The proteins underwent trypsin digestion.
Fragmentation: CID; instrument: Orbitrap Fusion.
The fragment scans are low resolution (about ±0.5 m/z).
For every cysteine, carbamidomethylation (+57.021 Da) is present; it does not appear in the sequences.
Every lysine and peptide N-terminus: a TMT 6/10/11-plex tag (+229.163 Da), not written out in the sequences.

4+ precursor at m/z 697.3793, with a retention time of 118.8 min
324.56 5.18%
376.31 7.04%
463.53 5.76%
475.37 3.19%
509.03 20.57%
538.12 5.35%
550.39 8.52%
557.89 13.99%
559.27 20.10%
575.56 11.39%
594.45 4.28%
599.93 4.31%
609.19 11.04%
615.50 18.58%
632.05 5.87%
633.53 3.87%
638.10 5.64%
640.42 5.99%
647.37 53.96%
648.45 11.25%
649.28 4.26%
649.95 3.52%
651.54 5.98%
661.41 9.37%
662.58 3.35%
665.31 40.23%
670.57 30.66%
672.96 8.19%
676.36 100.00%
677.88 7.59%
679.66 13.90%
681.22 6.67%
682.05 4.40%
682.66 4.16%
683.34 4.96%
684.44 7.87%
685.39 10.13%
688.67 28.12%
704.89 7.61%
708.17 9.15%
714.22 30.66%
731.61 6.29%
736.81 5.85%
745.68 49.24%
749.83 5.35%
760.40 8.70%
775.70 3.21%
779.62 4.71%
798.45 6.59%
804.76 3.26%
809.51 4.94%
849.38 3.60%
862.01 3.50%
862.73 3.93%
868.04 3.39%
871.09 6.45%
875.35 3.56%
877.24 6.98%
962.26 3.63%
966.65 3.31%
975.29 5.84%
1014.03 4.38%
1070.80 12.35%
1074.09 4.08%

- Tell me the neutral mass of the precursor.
  Neutral mass = 4 × (m/z − 1.00728) = 2785.488 Da.

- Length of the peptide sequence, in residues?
  18 amino acid residues.

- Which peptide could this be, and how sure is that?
  1. WEKPDDFIPHTSDLPSSK - 99%

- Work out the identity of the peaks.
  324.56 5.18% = n/a
376.31 7.04% = y1
463.53 5.76% = n/a
475.37 3.19% = n/a
509.03 20.57% = n/a
538.12 5.35% = n/a
550.39 8.52% = y3
557.89 13.99% = b5++
559.27 20.10% = n/a
575.56 11.39% = b10+++
594.45 4.28% = n/a
599.93 4.31% = n/a
609.19 11.04% = b11+++
615.50 18.58% = b6++
632.05 5.87% = n/a
633.53 3.87% = n/a
638.10 5.64% = n/a
640.42 5.99% = n/a
647.37 53.96% = y4
648.45 11.25% = y4 isotope
649.28 4.26% = n/a
649.95 3.52% = n/a
651.54 5.98% = n/a
661.41 9.37% = n/a
662.58 3.35% = n/a
665.31 40.23% = n/a
670.57 30.66% = n/a
672.96 8.19% = n/a
676.36 100.00% = b13+++
677.88 7.59% = n/a
679.66 13.90% = n/a
681.22 6.67% = n/a
682.05 4.40% = n/a
682.66 4.16% = n/a
683.34 4.96% = n/a
684.44 7.87% = n/a
685.39 10.13% = n/a
688.67 28.12% = b7++
704.89 7.61% = n/a
708.17 9.15% = n/a
714.22 30.66% = b14+++
731.61 6.29% = n/a
736.81 5.85% = n/a
745.68 49.24% = b8++
749.83 5.35% = n/a
760.40 8.70% = y5
775.70 3.21% = n/a
779.62 4.71% = y12++
798.45 6.59% = n/a
804.76 3.26% = n/a
809.51 4.94% = n/a
849.38 3.60% = n/a
862.01 3.50% = n/a
862.73 3.93% = n/a
868.04 3.39% = n/a
871.09 6.45% = n/a
875.35 3.56% = y6
877.24 6.98% = n/a
962.26 3.63% = n/a
966.65 3.31% = n/a
975.29 5.84% = n/a
1014.03 4.38% = b13++
1070.80 12.35% = b14++
1074.09 4.08% = n/a

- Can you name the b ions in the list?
  b5, b6, b7, b8, b10, b11, b13 and b14.

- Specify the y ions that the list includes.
  y1, y3, y4, y5, y6 and y12.

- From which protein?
  WW domain-binding protein 4 (WBP4, O75554), residues 191 to 208.